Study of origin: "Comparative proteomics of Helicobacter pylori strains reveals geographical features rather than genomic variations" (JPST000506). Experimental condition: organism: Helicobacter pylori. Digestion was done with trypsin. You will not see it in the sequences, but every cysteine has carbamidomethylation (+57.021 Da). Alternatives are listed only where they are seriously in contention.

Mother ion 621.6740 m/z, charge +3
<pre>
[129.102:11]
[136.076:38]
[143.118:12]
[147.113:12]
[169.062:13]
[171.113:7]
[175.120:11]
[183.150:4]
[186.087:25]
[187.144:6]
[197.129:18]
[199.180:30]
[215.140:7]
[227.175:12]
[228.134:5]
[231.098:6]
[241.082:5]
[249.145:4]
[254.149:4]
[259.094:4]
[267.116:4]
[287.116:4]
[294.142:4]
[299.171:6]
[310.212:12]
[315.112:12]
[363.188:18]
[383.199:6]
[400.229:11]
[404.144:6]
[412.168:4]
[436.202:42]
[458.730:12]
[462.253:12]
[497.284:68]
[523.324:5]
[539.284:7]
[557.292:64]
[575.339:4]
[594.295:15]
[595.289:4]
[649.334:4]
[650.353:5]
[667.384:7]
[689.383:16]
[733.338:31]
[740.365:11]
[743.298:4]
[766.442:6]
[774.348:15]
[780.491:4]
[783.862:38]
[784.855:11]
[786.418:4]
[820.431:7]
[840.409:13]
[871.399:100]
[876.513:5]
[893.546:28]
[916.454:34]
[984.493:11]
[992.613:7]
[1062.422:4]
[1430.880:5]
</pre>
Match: IIDKPVINVPGCPPSEK [0.90]
Modified residues: only the fixed ones
Calculated mass: 1861.9972 Da
Intensity explained: 42%
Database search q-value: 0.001
Observed mass: 1862.000 Da
Peak identities: 129.102 y1-18, 147.113 y1, 199.180 a2, 227.175 b2, 254.149 internal-VPG, 310.212 internal-PVI, 315.112 internal-PGC, 363.188 y3, 412.168 internal-PGCP, 436.202 y8^2+, 523.324 internal-PVINV, 539.284 y5-18, 557.292 y5, 774.348 y7, 871.399 y8, 876.513 b8-17, 893.546 b8, 992.613 b9